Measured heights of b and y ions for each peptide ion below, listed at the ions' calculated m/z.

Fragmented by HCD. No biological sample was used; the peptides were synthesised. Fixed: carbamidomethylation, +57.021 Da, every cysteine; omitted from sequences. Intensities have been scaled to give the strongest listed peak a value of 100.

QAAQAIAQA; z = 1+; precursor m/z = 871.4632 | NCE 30
200.103;73 [b2] 218.114;10 [y2] 271.140;92 [b3]
289.151;10 [y3] 399.199;48 [b4] 470.236;100 [b5]
473.272;5 [y5] 583.320;51 [b6] 601.330;6 [y6]
654.357;25 [b7] 782.416;5 [b8]

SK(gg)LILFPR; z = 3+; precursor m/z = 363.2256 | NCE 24
175.119;15 [y1] 210.124;4 [y3 2+] 266.666;1 [y4 2+]
272.172;45 [y2] 330.177;14 [b2] 419.240;50 [y3]
443.261;48 [b3] 532.324;100 [y4] 556.345;24 [b4]
645.408;12 [y5] 669.429;9 [b5] 758.492;4 [y6]

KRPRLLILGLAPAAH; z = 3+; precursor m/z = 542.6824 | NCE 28
156.077;68 [y1] 227.114;11 [y2] 395.204;8 [y4]
580.903;5 [b10 2+] 616.422;24 [b11 2+] 636.346;2 [y7]
664.948;3 [b12 2+] 671.422;3 [y13 2+] 700.467;30 [b13 2+]
735.985;100 [b14 2+]

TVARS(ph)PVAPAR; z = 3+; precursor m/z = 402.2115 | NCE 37
172.108;14 [y3 2+] 175.119;88 [y1] 201.123;24 [b2]
207.627;1 [y4 2+] 246.156;18 [y2] 257.161;2 [y5 2+]
305.687;5 [y6 2+] 343.209;83 [y3] 414.246;100 [y4]
428.262;5 [b4] 502.755;12 [y9 2+] 513.314;19 [y5]
552.290;2 [y10 2+] 595.260;3 [b5] 610.367;68 [y6]
791.381;2 [b7]

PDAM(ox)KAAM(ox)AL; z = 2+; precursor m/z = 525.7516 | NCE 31
132.102;33 [y1] 203.139;46 [y2] 213.087;100 [b2]
284.124;33 [b3] 350.174;11 [y3] 424.686;25 [b8 2+]
431.159;30 [b4] 460.204;38 [b9 2+] 559.254;10 [b5]
620.344;25 [y6] 630.292;16 [b6] 701.329;22 [b7]
767.379;14 [y7] 838.416;33 [y8] 848.364;16 [b8]
953.443;43 [y9]

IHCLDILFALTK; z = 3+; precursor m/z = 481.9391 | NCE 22
147.113;2 [y1] 248.160;7 [y2] 251.150;3 [b2]
290.179;14 [y5 2+] 320.150;13 [b5 2+] 346.721;18 [y6 2+]
361.245;9 [y3] 376.692;9 [b6 2+] 403.263;3 [y7 2+]
411.181;2 [b3] 432.282;27 [y4] 433.234;7 [b7 2+]
506.768;3 [b8 2+] 524.265;3 [b4] 542.286;2 [b9 2+]
579.350;100 [y5] 639.292;45 [b5] 692.434;36 [y6]
752.376;80 [b6] 805.518;4 [y7] 865.460;17 [b7]

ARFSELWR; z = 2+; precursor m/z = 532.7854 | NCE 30
175.119;76 [y1] 228.146;21 [b2] 361.198;12 [y2]
419.216;4 [y6 2+] 445.730;5 [b7 2+] 462.246;3 [b4]
474.282;44 [y3] 497.267;9 [y7 2+] 591.289;61 [b5]
603.325;13 [y4] 690.357;44 [y5] 704.373;78 [b6]
837.425;100 [y6] 890.452;55 [b7]

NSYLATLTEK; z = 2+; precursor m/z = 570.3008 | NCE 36
147.113;24 [y1] 202.082;61 [b2] 276.155;25 [y2]
365.146;66 [b3] 377.203;78 [y3] 388.232;1 [y7 2+]
478.230;2 [b4] 490.287;31 [y4] 591.335;48 [y5]
662.372;100 [y6] 775.456;72 [y7] 938.519;25 [y8]
1025.551;5 [y9]

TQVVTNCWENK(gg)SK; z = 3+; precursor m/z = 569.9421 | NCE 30
147.113;14 [y1] 230.114;100 [b2] 234.145;24 [y2]
329.182;35 [b3] 428.250;16 [b4] 453.227;5 [y6 2+]
476.283;19 [y3] 529.298;5 [b5] 533.243;15 [y7 2+]
590.326;56 [y4] 640.788;32 [y9 2+] 643.341;7 [b6]
690.322;20 [y10 2+] 719.368;88 [y5] 739.856;23 [y11 2+]
803.372;15 [b7] 905.448;55 [y6] 1065.478;21 [y7]
1179.521;14 [y8] 1280.569;13 [y9]

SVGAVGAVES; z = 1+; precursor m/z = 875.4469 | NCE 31
187.108;14 [b2] 235.092;12 [y2] 244.129;23 [b3]
315.166;100 [b4] 414.235;32 [b5] 462.219;13 [y5]
471.256;10 [b6] 542.293;58 [b7] 561.288;14 [y6]
641.362;11 [b8]

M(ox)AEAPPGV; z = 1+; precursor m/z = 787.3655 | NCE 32
219.080;8 [b2] 272.160;14 [y3] 348.122;7 [b3]
369.213;100 [y4] 419.159;4 [b4] 440.250;5 [y5]
516.212;2 [b5]

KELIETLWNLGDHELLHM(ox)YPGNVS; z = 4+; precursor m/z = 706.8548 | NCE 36
106.050;100 [y1] 205.118;29 [y2] 258.145;21 [b2]
371.229;24 [b3] 473.235;8 [y5] 484.313;19 [b4]
507.287;11 [b8 2+] 560.286;3 [b14 3+] 613.356;21 [b5]
681.362;17 [b17 3+] 714.403;27 [b6] 730.373;43 [b18 3+]
775.404;22 [b13 2+] 784.728;27 [b19 3+] 827.487;41 [b7]
836.086;16 [b21 3+] 839.925;16 [b14 2+] 874.100;57 [b22 3+]
896.467;11 [b15 2+] 953.009;19 [b16 2+] 1013.567;16 [b8]
1021.539;13 [b17 2+] 1095.057;10 [b18 2+] 1176.588;21 [b19 2+]